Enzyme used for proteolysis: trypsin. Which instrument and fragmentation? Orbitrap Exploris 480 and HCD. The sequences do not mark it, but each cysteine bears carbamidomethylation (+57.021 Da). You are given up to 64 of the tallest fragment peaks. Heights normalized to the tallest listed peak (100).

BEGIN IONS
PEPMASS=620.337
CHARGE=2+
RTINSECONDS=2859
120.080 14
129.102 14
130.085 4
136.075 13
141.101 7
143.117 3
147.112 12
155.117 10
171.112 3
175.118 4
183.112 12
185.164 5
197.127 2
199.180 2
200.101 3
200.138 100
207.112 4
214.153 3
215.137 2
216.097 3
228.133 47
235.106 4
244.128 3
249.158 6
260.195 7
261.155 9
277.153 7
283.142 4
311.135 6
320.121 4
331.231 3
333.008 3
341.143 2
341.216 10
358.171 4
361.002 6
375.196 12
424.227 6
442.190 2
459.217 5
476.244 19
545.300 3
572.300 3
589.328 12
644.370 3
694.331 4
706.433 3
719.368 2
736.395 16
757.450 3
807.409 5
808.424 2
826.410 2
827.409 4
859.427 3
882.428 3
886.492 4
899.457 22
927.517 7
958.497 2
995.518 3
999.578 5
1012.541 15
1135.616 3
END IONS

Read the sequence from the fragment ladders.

The precursor has m/z 620.337 and charge 2+, which gives a neutral mass of 1238.659 Da.

Reading the y ions from the C-terminus, with water plus a proton (19.018) as the start:
y1 147.112: +128.094 = K
y2 261.155: +114.043 = N
y3 375.196: +114.041 = N
y4 476.244: +101.048 = T
y5 589.328: +113.084 = L/I
y6 736.395: +147.067 = F
y7 899.457: +163.062 = Y
y8 1012.541: +113.084 = L/I
Final y -> MH+: 227.13 = a gap that may be A + R, or L/I + N, or Q + V (this step gives no order)

The b series goes from the N-terminus, and its starting value is a proton (1.007):
b2 228.133: +227.126 = a gap that may be A + R, or L/I + N, or Q + V (this step gives no order)
b3 341.216: +113.083 = L/I

What the steps support is [gap 227.126]LYFLTNNK; they leave the rest open. Any L could be I.

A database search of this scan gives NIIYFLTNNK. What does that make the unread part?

The gap of 227.126 is NI, calculated 227.127.
Its calculated mass is 1238.666 Da, and the precursor gives 1238.659.

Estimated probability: 99%
Fragment annotation: 120.080 [immonium F] | 129.102 [y1-H2O] | 130.085 [y1-NH3] | 136.075 [immonium Y] | 147.112 [y1] | 197.127 [internal LT-H2O] | 200.138 [a2] | 215.137 [internal LT] | 216.097 [internal TN] | 228.133 [b2] | 244.128 [y2-NH3] | 249.158 [internal IY-CO] | 261.155 [y2] | 277.153 [internal IY] | 283.142 [internal YF-CO] | 311.135 [internal YF] | 341.216 [b3] | 358.171 [y3-NH3] | 375.196 [y3] | 459.217 [y4-NH3] | 476.244 [y4] | 572.300 [y5-NH3] | 589.328 [y5] | 719.368 [y6-NH3] | 736.395 [y6] | 882.428 [y7-NH3] | 899.457 [y7] | 995.518 [y8-NH3] | 1012.541 [y8]